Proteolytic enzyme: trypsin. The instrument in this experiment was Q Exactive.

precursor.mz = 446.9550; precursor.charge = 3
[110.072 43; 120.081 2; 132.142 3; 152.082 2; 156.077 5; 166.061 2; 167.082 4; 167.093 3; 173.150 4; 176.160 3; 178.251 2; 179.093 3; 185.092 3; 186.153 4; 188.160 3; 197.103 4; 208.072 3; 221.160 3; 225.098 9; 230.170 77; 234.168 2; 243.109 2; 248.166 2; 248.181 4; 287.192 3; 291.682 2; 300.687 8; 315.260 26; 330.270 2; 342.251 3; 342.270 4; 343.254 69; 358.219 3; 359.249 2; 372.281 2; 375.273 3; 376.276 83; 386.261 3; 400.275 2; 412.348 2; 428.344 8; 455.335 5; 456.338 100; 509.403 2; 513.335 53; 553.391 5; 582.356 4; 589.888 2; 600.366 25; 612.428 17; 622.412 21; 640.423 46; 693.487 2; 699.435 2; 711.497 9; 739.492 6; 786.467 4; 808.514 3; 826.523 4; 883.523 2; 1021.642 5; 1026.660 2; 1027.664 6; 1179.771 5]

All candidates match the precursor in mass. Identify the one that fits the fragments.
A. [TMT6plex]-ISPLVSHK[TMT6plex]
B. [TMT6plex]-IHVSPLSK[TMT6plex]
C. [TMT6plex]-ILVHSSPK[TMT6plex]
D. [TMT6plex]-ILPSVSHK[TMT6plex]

The answer is D, [TMT6plex]-ILPSVSHK[TMT6plex].

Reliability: 0.99
Peak labels: 376.276 is y1, 513.335 is y2, 600.366 is y3, 300.687 is y3++, 699.435 is y4, 786.467 is y5, 883.523 is y6, 343.254 is b1, 456.338 is b2, 553.391 is b3, 640.423 is b4, 739.492 is b5, 826.523 is b6, 359.249 is y1-NH3, 582.356 is y3-H2O, 291.682 is y3-H2O++, 622.412 is b4-H2O, 808.514 is b6-H2O, 315.260 is a1, 428.344 is a2, 612.428 is a4, 711.497 is a5, 167.082 is internal PS-H2O, 185.092 is internal PS, 197.103 is internal SH-CO, 225.098 is internal SH, 110.072 is immonium H, 230.170 is tag ion